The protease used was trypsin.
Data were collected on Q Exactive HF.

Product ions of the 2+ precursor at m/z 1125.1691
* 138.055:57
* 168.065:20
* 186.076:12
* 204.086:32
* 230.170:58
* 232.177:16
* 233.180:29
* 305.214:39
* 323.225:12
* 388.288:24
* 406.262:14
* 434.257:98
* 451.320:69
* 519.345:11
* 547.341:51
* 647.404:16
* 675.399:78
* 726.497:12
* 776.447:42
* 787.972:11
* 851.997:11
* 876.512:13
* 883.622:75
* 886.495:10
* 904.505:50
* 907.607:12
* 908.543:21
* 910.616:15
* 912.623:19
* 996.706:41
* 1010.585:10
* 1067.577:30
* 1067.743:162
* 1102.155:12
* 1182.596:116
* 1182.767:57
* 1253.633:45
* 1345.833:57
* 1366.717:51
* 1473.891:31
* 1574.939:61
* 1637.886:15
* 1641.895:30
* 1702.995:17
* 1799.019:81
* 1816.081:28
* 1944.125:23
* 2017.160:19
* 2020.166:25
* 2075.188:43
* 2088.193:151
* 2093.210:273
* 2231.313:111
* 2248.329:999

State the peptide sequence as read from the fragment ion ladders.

Precursor record: m/z 1125.1691 | charge 2+ | neutral mass 2248.324 Da.

y ladder, starting at 19.018 for water plus a proton, read from the C-terminus:
y1 451.320: +432.302 = K(+304.21)
y2 883.622: +432.302 = K(+304.21)
y3 996.706: +113.084 = L/I
y4 1067.743: +71.037 = A
y5 1182.767: +115.024 = D
y6 1345.833: +163.066 = Y
y7 1473.891: +128.058 = Q
y8 1574.939: +101.048 = T
y9 1702.995: +128.056 = Q
y10 1816.081: +113.086 = L/I
What is left from the last y ion to MH+: 433.25 = E with the terminal +304.21

b ladder, starting at 1.007 for a proton, read from the N-terminus:
b1 434.257: +433.250 = E with the terminal +304.21
b2 547.341: +113.084 = L/I
b3 675.399: +128.058 = Q
b4 776.447: +101.048 = T
b5 904.505: +128.058 = Q
b6 1067.577: +163.072 = Y
b7 1182.596: +115.019 = D
b8 1253.633: +71.037 = A
b9 1366.717: +113.084 = L/I
b10 1799.019: +432.302 = K(+304.21)
Last b ion to whole peptide (MH+, less water): 432.30 = K(+304.21)

The spectrum is assigned to [TMTpro]-ELQTQYDALK[TMTpro]K[TMTpro], calculated mass 2248.325 Da. The ladders do not distinguish L from I.

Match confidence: firm, 99%
Matched peaks: 305.21: whole tag | 406.26: a1+ | 434.26: b1+ | 451.32: y1+ | 519.35: a2+ | 547.34: b2+ | 647.40: a3+ | 675.40: b3+ | 776.45: b4+ | 787.97: y8++ | 852.00: y9++ | 876.51: a5+ | 883.62: y2+ | 886.50: b5-H2O+ | 904.51: b5+ | 908.54: y10++ | 996.71: y3+ | 1067.58: b6+ | 1067.74: y4+ | 1182.60: b7+ | 1182.77: y5+ | 1253.63: b8+ | 1345.83: y6+ | 1366.72: b9+ | 1473.89: y7+ | 1574.94: y8+ | 1703.00: y9+ | 1799.02: b10+ | 1816.08: y10+